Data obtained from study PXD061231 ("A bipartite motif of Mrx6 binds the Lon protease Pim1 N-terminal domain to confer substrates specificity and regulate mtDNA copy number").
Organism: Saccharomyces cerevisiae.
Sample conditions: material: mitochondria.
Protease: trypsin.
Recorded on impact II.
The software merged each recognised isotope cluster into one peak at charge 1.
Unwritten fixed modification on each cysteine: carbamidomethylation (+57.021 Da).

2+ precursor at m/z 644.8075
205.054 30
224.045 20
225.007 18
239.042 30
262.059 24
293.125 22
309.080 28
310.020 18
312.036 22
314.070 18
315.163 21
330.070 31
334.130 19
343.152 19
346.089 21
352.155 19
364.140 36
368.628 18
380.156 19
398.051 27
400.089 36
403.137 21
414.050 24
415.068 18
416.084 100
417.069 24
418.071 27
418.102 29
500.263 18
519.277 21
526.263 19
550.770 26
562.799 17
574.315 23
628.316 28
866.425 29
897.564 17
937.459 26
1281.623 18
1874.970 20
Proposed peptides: {"TSYAEYQLEGK": "very likely"}
PTMs: none
Calculated mass: 1287.5983 Da
Share of listed intensity explained: 14%
Backbone bonds with an ion: 4 of 10
Source protein: Mitochondrial intermediate peptidase (OCT1, P35999)
Measured neutral mass: 1287.600 Da
Peak identities: 866.43 [y7+], 550.77 [y9++], 937.46 [y8+], 574.32 [y5+], 315.16 [y3-H2O+], 352.16 [b3+]